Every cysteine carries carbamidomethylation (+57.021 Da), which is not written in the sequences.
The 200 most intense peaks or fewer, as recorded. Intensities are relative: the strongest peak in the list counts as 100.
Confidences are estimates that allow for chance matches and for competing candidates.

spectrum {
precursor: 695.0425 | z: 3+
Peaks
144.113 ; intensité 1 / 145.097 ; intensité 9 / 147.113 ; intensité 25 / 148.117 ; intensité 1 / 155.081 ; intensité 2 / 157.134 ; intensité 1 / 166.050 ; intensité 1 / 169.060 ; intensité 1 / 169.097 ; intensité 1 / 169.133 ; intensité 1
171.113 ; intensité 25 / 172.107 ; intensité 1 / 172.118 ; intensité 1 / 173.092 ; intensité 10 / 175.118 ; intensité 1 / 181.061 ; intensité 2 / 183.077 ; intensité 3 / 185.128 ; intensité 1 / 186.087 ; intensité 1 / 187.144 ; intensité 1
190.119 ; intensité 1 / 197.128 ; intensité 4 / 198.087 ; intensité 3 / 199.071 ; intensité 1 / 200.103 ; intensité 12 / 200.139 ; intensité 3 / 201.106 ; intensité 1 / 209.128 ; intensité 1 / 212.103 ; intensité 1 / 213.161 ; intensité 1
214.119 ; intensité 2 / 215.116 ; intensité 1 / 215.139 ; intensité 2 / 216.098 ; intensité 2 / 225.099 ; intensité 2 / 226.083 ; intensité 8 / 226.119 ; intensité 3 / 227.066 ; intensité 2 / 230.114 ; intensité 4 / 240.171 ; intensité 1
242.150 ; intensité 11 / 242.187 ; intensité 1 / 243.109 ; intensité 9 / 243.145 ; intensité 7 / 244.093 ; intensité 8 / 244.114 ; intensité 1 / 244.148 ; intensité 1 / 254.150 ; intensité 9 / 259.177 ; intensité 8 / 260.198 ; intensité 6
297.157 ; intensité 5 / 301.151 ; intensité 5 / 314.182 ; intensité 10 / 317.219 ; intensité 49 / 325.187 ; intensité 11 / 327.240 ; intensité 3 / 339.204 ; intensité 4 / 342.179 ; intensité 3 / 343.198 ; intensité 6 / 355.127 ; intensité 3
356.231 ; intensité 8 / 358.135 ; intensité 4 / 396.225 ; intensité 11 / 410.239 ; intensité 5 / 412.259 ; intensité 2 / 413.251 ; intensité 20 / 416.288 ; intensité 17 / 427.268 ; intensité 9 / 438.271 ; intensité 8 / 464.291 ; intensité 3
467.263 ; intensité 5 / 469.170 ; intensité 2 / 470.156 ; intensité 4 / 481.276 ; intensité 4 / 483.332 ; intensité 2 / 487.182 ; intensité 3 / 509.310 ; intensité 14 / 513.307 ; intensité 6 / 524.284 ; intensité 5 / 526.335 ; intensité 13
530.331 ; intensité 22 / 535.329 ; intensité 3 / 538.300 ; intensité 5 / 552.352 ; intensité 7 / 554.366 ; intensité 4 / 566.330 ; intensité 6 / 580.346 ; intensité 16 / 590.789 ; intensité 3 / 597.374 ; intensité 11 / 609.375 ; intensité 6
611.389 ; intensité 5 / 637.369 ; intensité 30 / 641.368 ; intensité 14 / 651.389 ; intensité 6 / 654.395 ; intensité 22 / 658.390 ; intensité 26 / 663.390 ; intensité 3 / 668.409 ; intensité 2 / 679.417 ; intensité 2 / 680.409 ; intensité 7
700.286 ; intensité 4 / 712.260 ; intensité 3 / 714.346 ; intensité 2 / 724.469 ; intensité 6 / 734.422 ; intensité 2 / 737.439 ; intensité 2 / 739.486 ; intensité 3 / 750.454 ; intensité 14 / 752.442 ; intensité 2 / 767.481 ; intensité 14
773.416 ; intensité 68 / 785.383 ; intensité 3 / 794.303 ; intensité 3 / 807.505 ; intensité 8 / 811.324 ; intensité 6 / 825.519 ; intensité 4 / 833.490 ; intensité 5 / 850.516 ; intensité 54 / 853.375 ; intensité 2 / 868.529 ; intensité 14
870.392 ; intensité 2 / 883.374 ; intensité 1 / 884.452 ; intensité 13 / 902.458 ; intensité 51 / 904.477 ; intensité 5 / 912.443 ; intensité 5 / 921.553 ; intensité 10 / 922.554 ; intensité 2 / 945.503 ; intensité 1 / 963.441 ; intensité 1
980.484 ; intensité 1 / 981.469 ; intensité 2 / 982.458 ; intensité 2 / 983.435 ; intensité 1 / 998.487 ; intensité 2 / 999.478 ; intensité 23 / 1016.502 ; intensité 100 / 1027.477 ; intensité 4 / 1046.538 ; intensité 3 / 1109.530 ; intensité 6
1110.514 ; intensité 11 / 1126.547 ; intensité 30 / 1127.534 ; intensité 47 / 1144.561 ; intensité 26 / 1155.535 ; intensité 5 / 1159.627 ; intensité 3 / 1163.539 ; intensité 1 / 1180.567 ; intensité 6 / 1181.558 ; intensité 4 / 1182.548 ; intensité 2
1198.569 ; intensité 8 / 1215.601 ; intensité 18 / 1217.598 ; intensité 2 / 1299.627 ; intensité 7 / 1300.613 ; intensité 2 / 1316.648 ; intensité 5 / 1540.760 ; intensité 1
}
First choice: VAAK[+43.0058]LAGLTAQNEDQNVGIK, 90%
Mods: carbamylation on K4; Chemical formula: C88H151N27O31; Precursor error: -0.6 ppm; Explained intensity: 77%; Bonds covered: 18 of 19; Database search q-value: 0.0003; Order not shown by the fragments: V1-A2
Peak assignments:
147.113: y1 +K
260.198: y2 +I
317.219: y3 +G
416.288: y4 +V
530.331: y5 +N
658.390: y6 +Q
773.416: y7 +D
902.458: y8 +E
1016.502: y9 +N
1144.561: y10 +Q
1215.601: y11 +A
1316.648: y12 +T
171.113: b2 +VA
242.150: b3 +A
413.251: b4 +K[+43.0058]
526.335: b5 +L
597.374: b6 +A
654.395: b7 +G
767.481: b8 +L
868.529: b9 +T
242.187: y2-H2O
513.307: y5-NH3
641.368: y6-NH3
884.452: y8-H2O
998.487: y9-H2O
999.478: y9-NH3
1126.547: y10-H2O
1127.534: y10-NH3
1198.569: y11-NH3
1299.627: y12-NH3
1540.760: y15-NH3
396.225: b4-NH3
509.310: b5-NH3
580.346: b6-NH3
637.369: b7-NH3
750.454: b8-NH3
850.516: b9-H2O
921.553: b10-H2O
739.486: a8
145.097: internal TA-CO
155.081: internal TA-H2O
157.134: internal LA-CO
172.107: internal AQ-CO
173.092: internal TA
185.128: internal LA
187.144: internal LT-CO
197.128: internal LT-H2O
200.103: internal AQ
214.119: internal NV
215.116: internal QN-CO
215.139: internal LT
216.098: internal NE-CO
226.083: internal NE-H2O
243.109: internal QN
243.145: internal AK[+43.0058]
244.093: internal NE
301.151: internal TAQ
314.182: internal AAK[+43.0058]
342.179: internal QNV
343.198: internal AGLT
356.231: internal AK[+43.0058]L
358.135: internal DQN
427.268: internal AAK[+43.0058]L
487.182: internal QNED
148.117: y1 13C
172.118: b2 13C
201.106: internal AQ 13C
244.114: internal QN 13C
244.148: internal AK[+43.0058] 13C
922.554: b10-H2O 13C

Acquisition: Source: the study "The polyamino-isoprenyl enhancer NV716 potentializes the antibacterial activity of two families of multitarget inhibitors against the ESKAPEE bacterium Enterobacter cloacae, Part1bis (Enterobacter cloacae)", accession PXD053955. The sample is from Enterobacter cloacae. The sample: strain: ATCC 23355; material: cell lysate; extract: streptavidin enrichment of click-labelled proteins. Enzyme: trypsin. Mass spectrometer: Q Exactive Plus. Charge deconvolution was applied to those fragments whose charge was readable.